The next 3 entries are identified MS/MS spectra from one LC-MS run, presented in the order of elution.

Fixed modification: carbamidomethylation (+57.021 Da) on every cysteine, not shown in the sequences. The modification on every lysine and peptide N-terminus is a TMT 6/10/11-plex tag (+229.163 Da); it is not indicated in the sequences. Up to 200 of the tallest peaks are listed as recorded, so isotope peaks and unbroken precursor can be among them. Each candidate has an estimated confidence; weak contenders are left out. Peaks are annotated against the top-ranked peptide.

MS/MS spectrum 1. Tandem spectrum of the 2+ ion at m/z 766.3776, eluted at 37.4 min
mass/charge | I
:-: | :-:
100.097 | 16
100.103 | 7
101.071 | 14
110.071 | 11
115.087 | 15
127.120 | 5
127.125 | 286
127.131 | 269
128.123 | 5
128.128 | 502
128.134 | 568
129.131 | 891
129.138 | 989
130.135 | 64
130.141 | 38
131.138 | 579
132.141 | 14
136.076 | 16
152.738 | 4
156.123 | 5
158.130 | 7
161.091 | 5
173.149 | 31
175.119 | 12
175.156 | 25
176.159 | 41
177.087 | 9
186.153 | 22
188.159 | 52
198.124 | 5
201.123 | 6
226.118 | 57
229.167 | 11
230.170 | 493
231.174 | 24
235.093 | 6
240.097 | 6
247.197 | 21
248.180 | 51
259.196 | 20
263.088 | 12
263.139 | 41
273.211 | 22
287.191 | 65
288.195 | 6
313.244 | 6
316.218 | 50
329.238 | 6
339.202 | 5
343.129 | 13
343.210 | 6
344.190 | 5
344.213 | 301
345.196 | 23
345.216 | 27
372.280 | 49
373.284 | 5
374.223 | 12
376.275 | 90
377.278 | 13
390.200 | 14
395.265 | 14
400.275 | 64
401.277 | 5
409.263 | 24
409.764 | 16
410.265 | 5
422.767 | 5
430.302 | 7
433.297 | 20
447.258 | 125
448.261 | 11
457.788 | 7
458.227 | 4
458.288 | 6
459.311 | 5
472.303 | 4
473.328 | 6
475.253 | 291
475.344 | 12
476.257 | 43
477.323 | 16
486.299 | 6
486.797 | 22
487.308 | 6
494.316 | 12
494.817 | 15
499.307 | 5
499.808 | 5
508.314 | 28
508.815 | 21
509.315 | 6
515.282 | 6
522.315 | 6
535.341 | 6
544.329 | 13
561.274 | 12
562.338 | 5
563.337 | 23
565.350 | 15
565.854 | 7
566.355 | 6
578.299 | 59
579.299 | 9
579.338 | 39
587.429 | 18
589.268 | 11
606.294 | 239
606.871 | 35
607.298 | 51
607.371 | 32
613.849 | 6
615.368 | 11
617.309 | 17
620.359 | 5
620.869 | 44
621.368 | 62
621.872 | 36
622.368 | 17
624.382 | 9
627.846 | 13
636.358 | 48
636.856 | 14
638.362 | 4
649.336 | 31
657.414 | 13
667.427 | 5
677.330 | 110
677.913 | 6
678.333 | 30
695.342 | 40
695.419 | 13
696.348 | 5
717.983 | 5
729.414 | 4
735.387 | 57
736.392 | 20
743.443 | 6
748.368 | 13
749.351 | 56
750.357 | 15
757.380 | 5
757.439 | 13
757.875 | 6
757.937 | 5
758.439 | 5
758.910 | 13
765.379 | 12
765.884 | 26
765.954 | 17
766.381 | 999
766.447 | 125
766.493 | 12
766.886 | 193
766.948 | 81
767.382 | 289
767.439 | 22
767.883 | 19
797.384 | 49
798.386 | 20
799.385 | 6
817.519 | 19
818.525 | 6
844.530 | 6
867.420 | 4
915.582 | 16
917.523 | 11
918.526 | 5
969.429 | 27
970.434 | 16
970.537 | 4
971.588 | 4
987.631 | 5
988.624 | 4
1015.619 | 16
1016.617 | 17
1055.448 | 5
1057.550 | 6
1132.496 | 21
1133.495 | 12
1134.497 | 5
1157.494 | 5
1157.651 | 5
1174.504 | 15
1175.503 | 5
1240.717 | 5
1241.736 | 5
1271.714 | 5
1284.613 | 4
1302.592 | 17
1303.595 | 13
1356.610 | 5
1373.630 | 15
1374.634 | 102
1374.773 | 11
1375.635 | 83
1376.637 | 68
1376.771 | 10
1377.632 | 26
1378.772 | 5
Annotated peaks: y(1) 376.275; y(2) 477.323; y(4) 797.384; y(6) 969.429; y(7) 1132.496; b(1) 287.191; b(2) 400.275; b(3) 563.337; b(4) 620.359; b(5) 735.387; b(7) 1055.448; y(2)-H2O 459.311; a(1) 259.196; a(2) 372.280; a(3) 535.341; precursor-H2O^2 757.380; precursor-NH3^2 757.875; precursor^2 766.381; Y immonium 136.076; whole tag 230.170; tag reporter 127.120; tag reporter 127.125; tag reporter 127.131; tag reporter 128.123; tag reporter 128.128; tag reporter 128.134; tag reporter 129.131; tag reporter 129.138; tag reporter 130.135; tag reporter 130.141; tag reporter 131.138; tag reporter 13C 132.141; whole tag 13C 231.174; b(1) 13C 288.195; a(2) 13C 373.284; y(1) 13C 377.278; b(2) 13C 401.277; b(5) 13C 736.392; precursor^2 13C 766.886; precursor^2 13C2 767.382; precursor^2 13C3 767.883; y(4) 13C 798.386; y(4) 13C2 799.385; y(6) 13C 970.434; y(7) 13C 1133.495; y(7) 13C2 1134.497
Sequence: GLYGDCCTK
Assignment confidence: strong, 90%
Not ruled out: none
PTMs: only the fixed ones
Calculated monoisotopic mass: 1530.7576 Da
Bonds covered: 7 of 8
Protein match: Perforin 1.2 (LOC100693881, I3J629)

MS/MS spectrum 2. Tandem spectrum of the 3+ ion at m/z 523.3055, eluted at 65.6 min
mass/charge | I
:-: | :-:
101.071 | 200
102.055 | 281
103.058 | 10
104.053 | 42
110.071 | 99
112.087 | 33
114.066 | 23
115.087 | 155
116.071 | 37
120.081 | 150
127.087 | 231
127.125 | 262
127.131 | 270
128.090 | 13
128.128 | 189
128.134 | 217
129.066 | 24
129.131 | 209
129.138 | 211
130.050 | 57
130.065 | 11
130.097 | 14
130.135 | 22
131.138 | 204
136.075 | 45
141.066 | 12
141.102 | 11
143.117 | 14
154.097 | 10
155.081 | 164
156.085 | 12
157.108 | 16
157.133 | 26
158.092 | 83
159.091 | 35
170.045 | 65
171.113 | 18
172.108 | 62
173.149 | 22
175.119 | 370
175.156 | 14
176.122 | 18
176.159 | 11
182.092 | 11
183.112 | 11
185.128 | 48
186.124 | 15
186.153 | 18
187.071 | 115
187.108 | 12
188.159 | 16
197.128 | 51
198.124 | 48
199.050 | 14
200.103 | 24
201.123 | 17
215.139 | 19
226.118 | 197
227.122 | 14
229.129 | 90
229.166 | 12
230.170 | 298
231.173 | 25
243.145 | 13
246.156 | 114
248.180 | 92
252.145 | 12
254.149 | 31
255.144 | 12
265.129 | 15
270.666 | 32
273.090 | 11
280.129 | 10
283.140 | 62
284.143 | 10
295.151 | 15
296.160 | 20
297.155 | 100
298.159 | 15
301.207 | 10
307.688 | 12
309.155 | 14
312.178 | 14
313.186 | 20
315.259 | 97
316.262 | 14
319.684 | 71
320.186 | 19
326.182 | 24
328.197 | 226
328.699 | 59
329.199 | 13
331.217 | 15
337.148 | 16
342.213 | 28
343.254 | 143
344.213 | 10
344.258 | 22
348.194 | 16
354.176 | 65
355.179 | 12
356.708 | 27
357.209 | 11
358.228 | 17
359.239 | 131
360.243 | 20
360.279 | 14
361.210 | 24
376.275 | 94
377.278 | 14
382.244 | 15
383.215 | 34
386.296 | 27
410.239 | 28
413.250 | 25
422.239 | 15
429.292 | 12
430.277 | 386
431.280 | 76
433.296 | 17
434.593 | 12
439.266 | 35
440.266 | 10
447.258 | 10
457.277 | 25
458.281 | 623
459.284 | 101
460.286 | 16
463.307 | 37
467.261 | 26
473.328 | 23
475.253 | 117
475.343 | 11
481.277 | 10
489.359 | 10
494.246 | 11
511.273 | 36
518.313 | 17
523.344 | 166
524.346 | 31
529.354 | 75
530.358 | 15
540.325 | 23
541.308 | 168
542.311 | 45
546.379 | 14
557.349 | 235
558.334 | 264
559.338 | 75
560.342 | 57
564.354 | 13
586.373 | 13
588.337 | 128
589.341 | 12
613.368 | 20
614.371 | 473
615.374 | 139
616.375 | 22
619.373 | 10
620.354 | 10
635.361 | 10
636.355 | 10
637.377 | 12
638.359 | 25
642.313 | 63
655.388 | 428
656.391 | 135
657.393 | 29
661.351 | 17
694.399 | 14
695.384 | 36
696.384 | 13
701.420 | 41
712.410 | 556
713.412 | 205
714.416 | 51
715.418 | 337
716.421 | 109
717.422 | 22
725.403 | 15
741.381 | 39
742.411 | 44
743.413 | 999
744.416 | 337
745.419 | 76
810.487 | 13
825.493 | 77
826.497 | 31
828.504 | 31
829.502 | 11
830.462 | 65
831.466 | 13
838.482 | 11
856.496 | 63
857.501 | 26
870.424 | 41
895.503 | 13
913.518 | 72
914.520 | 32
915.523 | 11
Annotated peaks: y(1) 175.119; y(2) 246.156; y(3) 359.239; y(4) 430.277; y(5) 558.334; y(6) 655.388; y(6)^2 328.197; y(7) 712.410; y(7)^2 356.708; y(8) 825.493; y(8)^2 413.250; b(1) 343.254; b(2) 458.281; b(3) 557.349; b(4) 614.371; b(5) 743.413; b(6) 856.496; b(7) 913.518; y(1)-H2O 157.108; y(1)-NH3 158.092; y(2)-NH3 229.129; y(3)-NH3 342.213; y(5)-NH3 541.308; y(6)-NH3 638.359; y(6)-NH3^2 319.684; y(7)-NH3 695.384; y(7)-NH3^2 348.194; b(5)-H2O 725.403; b(6)-H2O 838.482; b(7)-H2O 895.503; a(1) 315.259; a(3) 529.354; a(4) 586.373; a(5) 715.418; a(6) 828.504; int. GP-CO 127.087; int. IG-CO 143.117; int. GP 155.081; int. AL-CO 157.133; int. IG 171.113; int. QA-CO 172.108; int. AL 185.128; int. GE 187.071; int. PQ-CO 198.124; int. QA 200.103; int. PQ 226.118; int. GPQ 283.140; int. PQA 297.155; int. QAL 313.186; int. GPQA 354.176; int. PQAL 410.239; int. PQALA 481.277; Q immonium 101.071; E immonium 102.055; R-NH3 immonium 112.087; whole tag 230.170; tag reporter 127.125; tag reporter 127.131; tag reporter 128.128; tag reporter 128.134; tag reporter 129.131; tag reporter 129.138; tag reporter 130.135; tag reporter 131.138; E immonium 13C 103.058; int. GP-CO 13C 128.090; int. GP 13C 156.085; y(1) 13C 176.122; int. PQ 13C 227.122; whole tag 13C 231.173; int. GPQ 13C 284.143; int. PQA 13C 298.159; a(1) 13C 316.262; y(6)-NH3^2 13C 320.186; y(6)^2 13C 328.699; y(6)^2 13C2 329.199; b(1) 13C 344.258; int. GPQA 13C 355.179; y(7)^2 13C 357.209; y(3) 13C 360.243; y(4) 13C 431.280; b(2) 13C 459.284; b(2) 13C2 460.286; a(3) 13C 530.358; y(5)-NH3 13C 542.311; y(5) 13C 559.338; y(5) 13C2 560.342; b(4) 13C 615.374; b(4) 13C2 616.375; y(6) 13C 656.391; y(6) 13C2 657.393; y(7)-NH3 13C 696.384; y(7) 13C 713.412; y(7) 13C2 714.416; a(5) 13C 716.421; a(5) 13C2 717.422; b(5) 13C 744.416; b(5) 13C2 745.419; y(8) 13C 826.497; a(6) 13C 829.502; b(6) 13C 857.501; b(7) 13C 914.520; b(7) 13C2 915.523
Sequence: IDVGEIGPQALAR
Assignment confidence: very strong, 99%
Not ruled out: none
PTMs: only the fixed ones
Calculated monoisotopic mass: 1566.8932 Da
Bonds covered: 12 of 12
Protein match: Hemoglobin subunit epsilon 1 (HBE1, A0A669B8U4)

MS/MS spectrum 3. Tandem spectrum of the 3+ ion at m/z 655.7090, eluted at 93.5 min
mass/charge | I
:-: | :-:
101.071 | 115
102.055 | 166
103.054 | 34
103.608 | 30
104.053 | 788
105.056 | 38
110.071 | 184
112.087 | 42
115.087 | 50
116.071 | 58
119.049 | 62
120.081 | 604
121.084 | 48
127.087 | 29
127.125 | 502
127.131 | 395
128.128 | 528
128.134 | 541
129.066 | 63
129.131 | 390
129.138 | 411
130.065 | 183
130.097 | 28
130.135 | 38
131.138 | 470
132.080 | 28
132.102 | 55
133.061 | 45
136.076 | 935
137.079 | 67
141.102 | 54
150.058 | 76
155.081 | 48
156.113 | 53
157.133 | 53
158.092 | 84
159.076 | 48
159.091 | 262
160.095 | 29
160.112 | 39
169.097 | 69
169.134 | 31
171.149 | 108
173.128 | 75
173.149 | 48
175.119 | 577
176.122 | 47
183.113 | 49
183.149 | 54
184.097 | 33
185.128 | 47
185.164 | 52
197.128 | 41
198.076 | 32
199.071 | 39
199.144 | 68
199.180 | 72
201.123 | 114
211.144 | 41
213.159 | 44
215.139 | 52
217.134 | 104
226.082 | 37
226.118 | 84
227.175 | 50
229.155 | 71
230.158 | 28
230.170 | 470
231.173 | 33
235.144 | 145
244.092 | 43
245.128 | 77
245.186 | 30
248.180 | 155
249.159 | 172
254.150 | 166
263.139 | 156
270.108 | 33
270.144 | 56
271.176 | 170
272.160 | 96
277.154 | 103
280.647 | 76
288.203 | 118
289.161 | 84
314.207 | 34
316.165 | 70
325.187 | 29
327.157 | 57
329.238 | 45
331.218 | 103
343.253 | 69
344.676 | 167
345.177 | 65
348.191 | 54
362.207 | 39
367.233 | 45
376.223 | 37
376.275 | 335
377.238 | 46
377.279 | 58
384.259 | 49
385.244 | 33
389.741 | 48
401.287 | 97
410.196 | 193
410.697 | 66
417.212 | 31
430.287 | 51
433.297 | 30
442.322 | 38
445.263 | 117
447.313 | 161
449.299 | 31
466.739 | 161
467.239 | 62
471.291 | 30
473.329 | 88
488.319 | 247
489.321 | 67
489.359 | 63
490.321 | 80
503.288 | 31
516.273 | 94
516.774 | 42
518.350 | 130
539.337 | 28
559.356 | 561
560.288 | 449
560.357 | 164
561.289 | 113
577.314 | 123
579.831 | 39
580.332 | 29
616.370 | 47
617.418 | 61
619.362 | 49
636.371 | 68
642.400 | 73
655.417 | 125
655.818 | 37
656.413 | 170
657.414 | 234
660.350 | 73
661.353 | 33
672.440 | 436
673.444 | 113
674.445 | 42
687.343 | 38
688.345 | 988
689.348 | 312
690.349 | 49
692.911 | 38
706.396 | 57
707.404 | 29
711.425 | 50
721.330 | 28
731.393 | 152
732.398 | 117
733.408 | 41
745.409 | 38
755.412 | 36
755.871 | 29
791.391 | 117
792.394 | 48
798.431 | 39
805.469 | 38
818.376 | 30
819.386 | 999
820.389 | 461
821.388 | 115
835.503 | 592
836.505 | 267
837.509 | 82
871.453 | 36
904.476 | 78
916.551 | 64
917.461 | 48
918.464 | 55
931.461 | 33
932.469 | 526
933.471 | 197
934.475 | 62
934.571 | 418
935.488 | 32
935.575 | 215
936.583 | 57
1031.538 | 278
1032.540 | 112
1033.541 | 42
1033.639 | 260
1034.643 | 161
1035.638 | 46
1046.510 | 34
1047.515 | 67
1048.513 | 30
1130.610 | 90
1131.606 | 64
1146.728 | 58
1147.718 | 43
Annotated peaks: y(1) 175.119; y(2) 288.203; y(3) 401.287; y(4) 488.319; y(5) 559.356; y(6) 672.440; y(7) 835.503; y(8) 934.571; y(9) 1033.639; y(10) 1146.728; b(1) 331.218; b(2) 445.263; b(3) 560.288; b(4) 688.345; b(5) 819.386; b(6) 932.469; b(7) 1031.538; b(8) 1130.610; y(1)-NH3 158.092; y(2)-NH3 271.176; y(3)-NH3 384.259; y(4)-NH3 471.291; a(4) 660.350; a(5) 791.391; a(6) 904.476; int. LA-CO 157.133; int. AS 159.076; int. VV-CO 171.149; int. SL-CO 173.128; int. SL-H2O 183.113; int. LA 185.128; int. LV-CO 185.164; int. VV 199.144; int. LI-CO 199.180; int. SL 201.123; int. LV 213.159; int. LI 227.175; int. VY-CO 235.144; int. DQ 244.092; int. YL-CO 249.159; int. LAS-H2O 254.150; int. VY 263.139; int. LAS 272.160; int. YL 277.154; int. SLI 314.207; int. YLA 348.191; int. VVY 362.207; int. VYL 376.223; int. LASL 385.244; Q immonium 101.071; M immonium 104.053; R-NH3 immonium 112.087; Y immonium 136.076; whole tag 230.170; tag reporter 127.125; tag reporter 127.131; tag reporter 128.128; tag reporter 128.134; tag reporter 129.131; tag reporter 129.138; tag reporter 130.135; tag reporter 131.138; M immonium 13C 105.056; Y immonium 13C 137.079; y(1) 13C 176.122; whole tag 13C 231.173; y(4) 13C 489.321; y(5) 13C 560.357; b(3) 13C 561.289; a(4) 13C 661.353; y(6) 13C 673.444; y(6) 13C2 674.445; b(4) 13C 689.348; b(4) 13C2 690.349; a(5) 13C 792.394; b(5) 13C 820.389; b(5) 13C2 821.388; y(7) 13C 836.505; y(7) 13C2 837.509; b(6) 13C 933.471; b(6) 13C2 934.475; y(8) 13C 935.575; y(8) 13C2 936.583; b(7) 13C 1032.540; b(7) 13C2 1033.541; y(9) 13C 1034.643; y(9) 13C2 1035.638; b(8) 13C 1131.606
Sequence: TNDQMLVVYLASLIR
Assignment confidence: very strong, 99%
Not ruled out: none
PTMs: only the fixed ones
Calculated monoisotopic mass: 1964.0968 Da
Bonds covered: 14 of 14
Protein match: 26S proteasome non-ATPase regulatory subunit 7 (PSMD7, I3KC36)

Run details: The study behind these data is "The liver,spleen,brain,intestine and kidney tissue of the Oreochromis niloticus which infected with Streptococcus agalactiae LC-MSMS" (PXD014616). The sample was taken from Oreochromis niloticus niloticus. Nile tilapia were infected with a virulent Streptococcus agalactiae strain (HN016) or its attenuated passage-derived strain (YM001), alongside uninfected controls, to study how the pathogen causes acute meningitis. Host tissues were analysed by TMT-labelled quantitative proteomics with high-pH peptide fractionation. Experimental condition: fraction: 10. Digestion protease: trypsin. Which instrument and fragmentation? Q Exactive and HCD.